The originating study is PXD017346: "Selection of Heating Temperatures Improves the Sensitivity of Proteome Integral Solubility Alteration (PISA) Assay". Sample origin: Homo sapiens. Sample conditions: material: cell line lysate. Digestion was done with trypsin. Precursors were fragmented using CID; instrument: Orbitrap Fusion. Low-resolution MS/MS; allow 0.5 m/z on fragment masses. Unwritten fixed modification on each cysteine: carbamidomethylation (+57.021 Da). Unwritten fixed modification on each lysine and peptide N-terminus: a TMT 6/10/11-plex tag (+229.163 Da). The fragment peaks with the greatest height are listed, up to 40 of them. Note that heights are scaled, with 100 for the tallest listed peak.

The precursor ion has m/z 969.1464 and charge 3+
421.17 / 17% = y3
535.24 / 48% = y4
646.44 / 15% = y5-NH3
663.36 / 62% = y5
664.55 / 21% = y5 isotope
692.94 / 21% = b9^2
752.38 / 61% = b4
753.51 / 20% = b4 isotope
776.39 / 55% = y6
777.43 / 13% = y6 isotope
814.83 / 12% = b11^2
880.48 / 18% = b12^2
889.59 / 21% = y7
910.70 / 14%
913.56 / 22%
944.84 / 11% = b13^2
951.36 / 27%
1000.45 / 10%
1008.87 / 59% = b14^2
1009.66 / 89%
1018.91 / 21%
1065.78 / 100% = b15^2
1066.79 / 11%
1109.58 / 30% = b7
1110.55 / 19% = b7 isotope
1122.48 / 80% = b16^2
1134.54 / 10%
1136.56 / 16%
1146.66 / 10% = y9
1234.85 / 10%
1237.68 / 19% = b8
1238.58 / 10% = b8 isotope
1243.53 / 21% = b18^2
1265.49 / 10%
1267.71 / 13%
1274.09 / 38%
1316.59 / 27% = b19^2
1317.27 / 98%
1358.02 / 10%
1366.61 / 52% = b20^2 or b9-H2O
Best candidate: SCFQPLFQFEDMQEIIQNFVR
Confidence in the match: 99%
Modifications: only the fixed ones
Elemental formula: C129[13C]4H198N31[15N]O37S2
Calculated monoisotopic mass: 2904.4142 Da
Mass error: +1.1 ppm
Share of listed intensity explained: 67%
Taxon: Homo sapiens
Residues the ladder does not order: S1-Q4, P5-F7, E10-D11, V20-R21